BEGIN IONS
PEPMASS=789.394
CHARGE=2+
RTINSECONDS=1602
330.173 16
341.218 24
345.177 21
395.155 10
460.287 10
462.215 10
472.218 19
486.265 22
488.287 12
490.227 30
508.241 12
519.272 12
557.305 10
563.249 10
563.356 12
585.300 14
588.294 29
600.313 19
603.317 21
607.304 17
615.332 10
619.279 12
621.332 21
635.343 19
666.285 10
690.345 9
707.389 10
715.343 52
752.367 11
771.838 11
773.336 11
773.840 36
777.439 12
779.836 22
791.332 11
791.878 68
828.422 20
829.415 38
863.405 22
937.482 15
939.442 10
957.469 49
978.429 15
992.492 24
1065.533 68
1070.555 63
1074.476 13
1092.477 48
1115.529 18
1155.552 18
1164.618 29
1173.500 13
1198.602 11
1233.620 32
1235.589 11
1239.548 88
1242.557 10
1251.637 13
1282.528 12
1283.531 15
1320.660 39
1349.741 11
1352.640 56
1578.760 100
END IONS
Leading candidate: SGLSYLELDNPAGNK - 99%
Chemical formula: C68H108N18O25
Protein: Complement component C7 (C7, P10643)
Termini: one end was not made by the enzyme
Matched peaks:
| m/z | ion |
|---|---|
| 486.265 | y5 |
| 600.313 | y6 |
| 715.343 | y7 |
| 828.422 | y8 |
| 957.469 | y9 |
| 1070.555 | y10 |
| 1233.620 | y11 |
| 1320.660 | y12 |
| 345.177 | b4 |
| 508.241 | b5 |
| 621.332 | b6 |
| 939.442 | y9-H2O |
| 490.227 | b5-H2O |
| 603.317 | b6-H2O |

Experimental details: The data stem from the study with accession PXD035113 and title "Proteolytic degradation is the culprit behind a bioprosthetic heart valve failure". Source species: Homo sapiens. Proteins were proteolysed with trypsin. Acquired on maXis.